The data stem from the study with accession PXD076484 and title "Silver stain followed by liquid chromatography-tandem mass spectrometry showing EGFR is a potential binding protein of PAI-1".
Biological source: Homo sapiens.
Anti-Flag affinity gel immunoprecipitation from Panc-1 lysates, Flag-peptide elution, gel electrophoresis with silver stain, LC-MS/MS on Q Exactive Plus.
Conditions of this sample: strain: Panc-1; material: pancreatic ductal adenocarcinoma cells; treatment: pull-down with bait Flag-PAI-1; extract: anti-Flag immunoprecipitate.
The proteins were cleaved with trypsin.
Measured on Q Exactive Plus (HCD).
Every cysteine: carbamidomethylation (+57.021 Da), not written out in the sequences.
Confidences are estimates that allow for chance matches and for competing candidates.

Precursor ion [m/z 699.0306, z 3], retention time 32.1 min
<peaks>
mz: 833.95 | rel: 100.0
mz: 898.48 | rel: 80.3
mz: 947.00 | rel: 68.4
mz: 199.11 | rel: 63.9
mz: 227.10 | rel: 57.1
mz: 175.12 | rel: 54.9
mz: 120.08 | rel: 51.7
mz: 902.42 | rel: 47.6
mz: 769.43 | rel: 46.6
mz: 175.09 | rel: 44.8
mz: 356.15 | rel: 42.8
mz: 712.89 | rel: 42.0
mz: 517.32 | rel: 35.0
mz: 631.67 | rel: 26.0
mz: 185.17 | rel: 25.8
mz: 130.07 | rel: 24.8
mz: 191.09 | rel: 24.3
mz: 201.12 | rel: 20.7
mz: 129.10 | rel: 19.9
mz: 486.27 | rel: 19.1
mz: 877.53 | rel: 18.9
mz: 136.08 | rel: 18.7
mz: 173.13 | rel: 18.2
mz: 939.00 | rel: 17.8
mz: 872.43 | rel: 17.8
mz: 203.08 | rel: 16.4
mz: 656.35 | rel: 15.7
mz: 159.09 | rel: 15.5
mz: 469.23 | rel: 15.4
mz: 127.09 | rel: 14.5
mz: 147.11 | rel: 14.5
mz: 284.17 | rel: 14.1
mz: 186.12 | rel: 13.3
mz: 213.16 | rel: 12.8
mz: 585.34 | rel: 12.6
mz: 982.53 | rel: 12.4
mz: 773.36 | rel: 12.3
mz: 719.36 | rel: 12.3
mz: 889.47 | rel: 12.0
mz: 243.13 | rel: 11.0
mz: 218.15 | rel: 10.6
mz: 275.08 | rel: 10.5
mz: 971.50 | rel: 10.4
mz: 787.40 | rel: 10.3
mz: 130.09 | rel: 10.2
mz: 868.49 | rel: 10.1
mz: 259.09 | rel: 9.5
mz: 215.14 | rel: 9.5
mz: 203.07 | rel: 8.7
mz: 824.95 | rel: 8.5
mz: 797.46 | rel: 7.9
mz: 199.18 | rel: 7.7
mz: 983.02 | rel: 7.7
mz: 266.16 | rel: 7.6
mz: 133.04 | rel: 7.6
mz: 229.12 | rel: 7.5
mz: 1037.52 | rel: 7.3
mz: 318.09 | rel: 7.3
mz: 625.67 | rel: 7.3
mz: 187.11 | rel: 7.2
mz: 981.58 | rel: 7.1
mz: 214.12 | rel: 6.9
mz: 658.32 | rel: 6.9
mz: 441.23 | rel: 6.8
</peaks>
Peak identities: 120.08 imm. F; 175.09 a2; 175.12 y1; 203.08 b2; 356.15 PEE internal; 469.23 PEEI internal; 631.67 y15+++; 656.35 y10++; 712.89 y11++; 769.43 y12++; 824.95 y13-H2O++; 833.95 y13++; 889.47 y14-H2O++; 898.48 y14++; 947.00 y15++
Candidate: MAPEEIIM(ox)DRP(ox)FLFVVR - 99%
Mods: oxidation on M8 and oxidation on P11
Theoretical neutral mass: 2094.0642 Da
Mass error: +2.7 ppm
Explained intensity: 45%
Backbone bonds with an ion: 7 of 16
Taxon: Homo sapiens
Order taken from the database: M1-A2, M8-V16